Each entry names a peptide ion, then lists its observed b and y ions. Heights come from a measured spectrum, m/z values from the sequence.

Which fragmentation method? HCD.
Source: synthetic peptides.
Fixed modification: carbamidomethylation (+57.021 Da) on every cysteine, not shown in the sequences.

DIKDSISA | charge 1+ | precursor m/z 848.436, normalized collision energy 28
* 759.388 | 28.0 [b7]
* 733.409 | 38.0 [y7]
* 672.356 | 81.0 [b6]
* 620.325 | 75.0 [y6]
* 559.272 | 79.0 [b5]
* 472.240 | 100.0 [b4]
* 357.213 | 15.0 [b3]
* 229.118 | 13.0 [b2]

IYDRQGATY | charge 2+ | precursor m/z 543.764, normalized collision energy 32
* 973.437 | 78.0 [y8]
* 905.448 | 35.0 [b8]
* 810.374 | 100.0 [y7]
* 804.400 | 72.0 [b7]
* 733.363 | 18.0 [b6]
* 695.347 | 20.0 [y6]
* 676.341 | 8.0 [b5]
* 548.283 | 13.0 [b4]
* 453.227 | 3.0 [b8(2+)]
* 402.704 | 3.0 [b7(2+)]
* 283.129 | 48.0 [y2]
* 277.155 | 7.0 [b2]
* 182.081 | 84.0 [y1]

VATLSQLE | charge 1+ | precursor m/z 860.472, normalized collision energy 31
* 713.419 | 31.0 [b7]
* 600.335 | 53.0 [b6]
* 589.319 | 8.0 [y5]
* 476.235 | 37.0 [y4]
* 472.277 | 28.0 [b5]
* 389.203 | 32.0 [y3]
* 385.245 | 26.0 [b4]
* 272.160 | 100.0 [b3]
* 261.145 | 44.0 [y2]
* 171.113 | 17.0 [b2]
* 148.060 | 28.0 [y1]

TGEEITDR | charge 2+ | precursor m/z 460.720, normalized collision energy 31
* 819.384 | 76.0 [y7]
* 762.363 | 57.0 [y6]
* 633.320 | 100.0 [y5]
* 504.278 | 84.0 [y4]
* 417.162 | 17.0 [b4]
* 391.194 | 88.0 [y3]
* 290.146 | 16.0 [y2]
* 288.119 | 28.0 [b3]
* 252.642 | 6.0 [y4(2+)]
* 175.119 | 42.0 [y1]
* 159.076 | 76.0 [b2]

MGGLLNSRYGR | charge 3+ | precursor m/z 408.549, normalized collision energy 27
* 546.799 | 100.0 [y10(2+)]
* 518.288 | 18.0 [y9(2+)]
* 489.778 | 2.0 [y8(2+)]
* 433.236 | 6.0 [y7(2+)]
* 376.694 | 2.0 [y6(2+)]
* 246.091 | 1.0 [b3]
* 189.069 | 2.0 [b2]
* 175.119 | 2.0 [y1]

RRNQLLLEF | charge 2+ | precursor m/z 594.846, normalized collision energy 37
* 1032.584 | 3.3 [y8]
* 1023.606 | 2.2 [b8]
* 894.563 | 6.5 [b7]
* 781.479 | 16.3 [b6]
* 668.395 | 9.8 [b5]
* 555.311 | 5.4 [b4]
* 512.307 | 100.0 [b8(2+)]
* 447.785 | 65.2 [b7(2+)]
* 427.252 | 13.0 [b3]
* 408.213 | 3.3 [y3]
* 391.243 | 96.7 [b6(2+)]
* 334.701 | 41.3 [b5(2+)]
* 313.210 | 7.6 [b2]
* 295.129 | 7.6 [y2]
* 278.159 | 28.3 [b4(2+)]
* 166.086 | 38.0 [y1]

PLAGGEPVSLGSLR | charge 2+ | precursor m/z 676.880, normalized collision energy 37
* 1255.700 | 18.0 [y13]
* 1142.616 | 95.0 [y12]
* 1071.579 | 46.0 [y11]
* 1014.558 | 14.0 [y10]
* 957.536 | 7.0 [y9]
* 828.494 | 100.0 [y8]
* 731.441 | 4.0 [y7]
* 632.373 | 16.0 [y6]
* 622.320 | 1.0 [b7]
* 545.341 | 5.0 [y5]
* 525.267 | 7.0 [b6]
* 432.257 | 8.0 [y4]
* 414.751 | 6.0 [y8(2+)]
* 396.224 | 2.0 [b5]
* 375.235 | 2.0 [y3]
* 339.203 | 3.0 [b4]
* 288.203 | 2.0 [y2]
* 282.181 | 15.0 [b3]
* 211.144 | 51.0 [b2]
* 175.119 | 13.0 [y1]

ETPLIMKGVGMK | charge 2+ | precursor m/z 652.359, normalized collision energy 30
* 1073.621 | 21.0 [y10]
* 976.568 | 7.0 [y9]
* 863.484 | 24.0 [y8]
* 750.400 | 23.0 [y7]
* 619.360 | 8.0 [y6]
* 587.838 | 8.0 [y11(2+)]
* 554.318 | 1.0 [b5]
* 537.314 | 100.0 [y10(2+)]
* 491.265 | 8.0 [y5]
* 488.788 | 4.0 [y9(2+)]
* 441.234 | 3.0 [b4]
* 432.246 | 3.0 [y8(2+)]
* 335.175 | 4.0 [y3]
* 278.153 | 1.0 [y2]
* 231.098 | 4.0 [b2]
* 147.113 | 4.0 [y1]

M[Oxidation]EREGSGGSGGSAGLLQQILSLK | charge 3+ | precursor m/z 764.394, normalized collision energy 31
* 1590.718 | 4.0 [b17]
* 1462.659 | 12.0 [b16]
* 1384.816 | 2.0 [y14]
* 1349.575 | 19.0 [b15]
* 1327.794 | 2.0 [y13]
* 1270.773 | 3.0 [y12]
* 1236.491 | 34.0 [b14]
* 1183.741 | 18.0 [y11]
* 1179.469 | 13.0 [b13]
* 1112.704 | 64.0 [y10]
* 1108.432 | 13.0 [b12]
* 1055.682 | 16.0 [y9]
* 1021.400 | 16.0 [b11]
* 964.379 | 12.0 [b10]
* 942.598 | 83.0 [y8]
* 916.434 | 7.0 [b19(2+)]
* 907.357 | 19.0 [b9]
* 859.892 | 18.0 [b18(2+)]
* 829.514 | 83.0 [y7]
* 820.325 | 20.0 [b8]
* 795.862 | 8.0 [b17(2+)]
* 763.304 | 10.0 [b7]
* 731.833 | 9.0 [b16(2+)]
* 706.282 | 10.0 [b6]
* 701.456 | 43.0 [y6]
* 675.291 | 22.0 [b15(2+)]
* 619.250 | 33.0 [b5]
* 618.749 | 59.0 [b14(2+)]
* 592.374 | 1.0 [y11(2+)]
* 590.238 | 14.0 [b13(2+)]
* 573.397 | 29.0 [y5]
* 562.229 | 6.0 [b4]
* 556.856 | 1.0 [y10(2+)]
* 554.720 | 24.0 [b12(2+)]
* 528.345 | 2.0 [y9(2+)]
* 511.204 | 19.0 [b11(2+)]
* 482.693 | 14.0 [b10(2+)]
* 471.803 | 9.0 [y8(2+)]
* 460.313 | 52.0 [y4]
* 454.182 | 9.0 [b9(2+)]
* 433.186 | 6.0 [b3]
* 415.261 | 4.0 [y7(2+)]
* 410.666 | 5.0 [b8(2+)]
* 382.156 | 1.0 [b7(2+)]
* 347.229 | 100.0 [y3]
* 277.085 | 3.0 [b2]
* 260.197 | 20.0 [y2]
* 217.097 | 1.0 [b3(2+)]
* 147.113 | 36.0 [y1]